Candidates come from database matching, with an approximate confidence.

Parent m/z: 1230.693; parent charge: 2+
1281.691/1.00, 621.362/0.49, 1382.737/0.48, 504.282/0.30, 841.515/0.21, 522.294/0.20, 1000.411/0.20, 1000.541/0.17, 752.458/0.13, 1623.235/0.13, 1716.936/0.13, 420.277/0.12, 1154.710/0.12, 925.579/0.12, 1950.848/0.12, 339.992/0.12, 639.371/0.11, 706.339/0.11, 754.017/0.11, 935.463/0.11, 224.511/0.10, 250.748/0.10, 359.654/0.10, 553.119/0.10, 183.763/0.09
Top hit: (-17.03)-QIITTVLLNVTPPDMPGINLISK, probability 0.90
Modifications: cyclisation to pyroglutamate on the N-terminus | Calculated monoisotopic mass: 2459.3709 Da | Bonds covered: 6 of 22 | Protein's organism: Saccharomyces cerevisiae | Measured neutral mass: 2459.371 Da
Annotation: b5-H2O = 522.294, b6-H2O = 621.362, b6 = 639.371, b7 = 752.458, y8 = 841.515, y12 = 1281.691, y13 = 1382.737, b16 = 1716.936

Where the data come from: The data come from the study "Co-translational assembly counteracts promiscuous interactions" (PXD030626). The sample originates from Saccharomyces cerevisiae. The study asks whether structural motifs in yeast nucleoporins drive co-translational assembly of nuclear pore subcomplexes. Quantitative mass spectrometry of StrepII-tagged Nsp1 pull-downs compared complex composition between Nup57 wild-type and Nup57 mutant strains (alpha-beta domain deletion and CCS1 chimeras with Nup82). Proteolysis was carried out with trypsin. Mass spectrometer: Orbitrap Fusion Lumos. Fragment m/z values are singly charged equivalents where a charge could be assigned, and as recorded otherwise.